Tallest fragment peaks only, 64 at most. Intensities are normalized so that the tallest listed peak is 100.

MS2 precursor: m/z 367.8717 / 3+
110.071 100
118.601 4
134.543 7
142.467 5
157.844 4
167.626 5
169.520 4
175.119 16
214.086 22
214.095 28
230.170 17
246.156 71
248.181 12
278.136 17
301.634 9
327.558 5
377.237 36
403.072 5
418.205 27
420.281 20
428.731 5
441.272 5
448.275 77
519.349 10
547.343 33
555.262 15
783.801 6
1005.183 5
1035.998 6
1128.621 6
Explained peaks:
mz,ion
175.12,y1
246.16,y2
418.21,y4
555.26,y5
278.14,y5²⁺
377.24,b1
448.28,b2
547.34,b3
428.73,b6²⁺
420.28,a2
519.35,a3
110.07,imm(H)
230.17,cleaved tag
Best hit: [TMT6plex]-FAVHGDAR
Estimated confidence: firm, 98%
Modifications: a TMT 6/10/11-plex tag on the N-terminus
Elemental formula: C46[13C]4H77N14[15N]O13
Theoretical neutral mass: 1100.5930 Da
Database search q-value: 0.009
Protein: Tubulin polymerization-promoting protein (TPPP, O94811)
Location: 58-65
Species: Homo sapiens
Observed mass: 1100.593 Da

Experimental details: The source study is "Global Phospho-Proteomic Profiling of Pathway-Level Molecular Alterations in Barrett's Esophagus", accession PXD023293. Sample organism: Homo sapiens. The sample: material: esophageal biopsy; multiplexed: Barrett's esophagus, paired adjacent normal and non-Barrett's control biopsies. Cleavage enzyme: trypsin. Which instrument? Q Exactive HF-X. The peak lists were processed by MaxQuant, which moves fragments of known charge to their 1+ m/z.